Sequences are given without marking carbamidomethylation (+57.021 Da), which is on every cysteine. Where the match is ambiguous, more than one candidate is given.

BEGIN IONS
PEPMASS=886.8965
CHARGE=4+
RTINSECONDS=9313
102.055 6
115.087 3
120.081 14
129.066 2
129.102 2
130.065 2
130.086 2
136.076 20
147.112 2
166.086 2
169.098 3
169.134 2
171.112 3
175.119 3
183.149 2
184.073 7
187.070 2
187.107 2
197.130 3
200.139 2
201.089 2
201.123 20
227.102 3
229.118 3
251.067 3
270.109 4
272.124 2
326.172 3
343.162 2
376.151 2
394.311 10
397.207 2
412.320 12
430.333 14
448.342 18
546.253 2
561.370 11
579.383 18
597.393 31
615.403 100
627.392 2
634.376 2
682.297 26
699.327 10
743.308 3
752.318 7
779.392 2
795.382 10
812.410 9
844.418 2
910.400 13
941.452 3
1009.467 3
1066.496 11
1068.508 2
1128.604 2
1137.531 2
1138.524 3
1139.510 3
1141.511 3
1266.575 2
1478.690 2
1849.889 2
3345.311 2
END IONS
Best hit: TPSGEQVIECADDTYILDAAEEAGVDLPYSCR
Probability: 90%
Modified residues: only the fixed ones
Error: -2.5 ppm
Protein match: Ferredoxin (D9Q98_004942, A0A9D4YWN5)
Location: 40-71
Order taken from the database: T1-G4, E5-V7, C10-E21, P28-C31
What each peak is:
mz,ion
102.055,immonium E
136.076,immonium Y
171.112,a2
175.119,y1
272.124,internal-AAE
326.172,internal-DLP
343.162,b4
682.297,y5
699.327,b7
795.382,y6
812.410,b8
910.400,y7
941.452,b9
1009.467,y8
1066.496,y9
1137.531,y10
1266.575,y11

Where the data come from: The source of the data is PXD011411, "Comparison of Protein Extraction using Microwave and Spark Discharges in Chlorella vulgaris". The sample under study is from Chlorella vulgaris. The study compares protein extraction from the green alga Chlorella vulgaris by classical microwave treatment and by a self-developed spark discharge (plasma), and looks at protein modifications to judge which method is gentler. Proteins were recovered from the supernatant and the pellet, processed either directly after treatment or after 2 h incubation on ice. Sample details: material: whole cells; treatment: spark discharge; extract: pellet; time: directly processed. The protein sample was treated with trypsin for digestion. The fragmentation method was HCD, and the measurements were made on Q Exactive.